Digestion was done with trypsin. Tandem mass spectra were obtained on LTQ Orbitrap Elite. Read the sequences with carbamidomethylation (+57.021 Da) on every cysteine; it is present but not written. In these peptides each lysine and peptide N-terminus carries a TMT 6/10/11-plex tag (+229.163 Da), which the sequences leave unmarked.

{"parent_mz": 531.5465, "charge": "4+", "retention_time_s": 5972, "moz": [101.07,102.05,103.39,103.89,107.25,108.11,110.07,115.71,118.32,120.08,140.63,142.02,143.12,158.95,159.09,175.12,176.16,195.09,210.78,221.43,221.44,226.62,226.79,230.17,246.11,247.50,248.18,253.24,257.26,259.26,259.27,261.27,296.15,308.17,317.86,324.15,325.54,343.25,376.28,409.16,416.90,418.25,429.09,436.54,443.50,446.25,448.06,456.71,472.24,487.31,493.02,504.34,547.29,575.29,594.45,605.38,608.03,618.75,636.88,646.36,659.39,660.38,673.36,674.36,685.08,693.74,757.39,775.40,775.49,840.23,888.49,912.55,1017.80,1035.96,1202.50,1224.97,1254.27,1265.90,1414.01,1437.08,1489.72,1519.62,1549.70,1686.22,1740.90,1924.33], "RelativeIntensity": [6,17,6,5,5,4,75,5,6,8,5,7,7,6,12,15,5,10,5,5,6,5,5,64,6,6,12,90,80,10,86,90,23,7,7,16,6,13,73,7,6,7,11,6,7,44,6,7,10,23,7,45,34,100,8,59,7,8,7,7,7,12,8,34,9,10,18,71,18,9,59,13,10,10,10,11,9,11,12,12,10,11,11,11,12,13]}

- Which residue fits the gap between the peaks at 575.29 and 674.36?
  Gap of 99.07 observed, consistent with residue mass 99.07 for valine (V).

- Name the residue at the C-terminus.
  The residue is lysine (K).

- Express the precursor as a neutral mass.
  Result 2122.157 Da; calc: (m/z − 1.00728) × 4.

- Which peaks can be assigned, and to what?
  {"101.07": "imm. Q", "102.05": "imm. E", "110.07": "imm. H", "159.09": "imm. W", "195.09": "int. HG", "230.17": "tag ion", "296.15": "int. HW-28", "308.17": "int. HGI", "324.15": "int. HW", "376.28": "y1", "418.25": "a2", "446.25": "b2", "487.31": "y2-17", "504.34": "y2", "547.29": "a3", "575.29": "b3", "605.38": "y3", "646.36": "a4", "674.36": "b4", "757.39": "b5-18", "775.40": "b5", "775.49": "y5", "888.49": "b6", "912.55": "y6"}

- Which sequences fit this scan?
  SEEVTIHWHGITQK
Confidence: secure, 99%

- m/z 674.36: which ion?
  The peak at m/z 674.36 is the ion b4, which here means the first 4 residues (SEEV), charge 1+.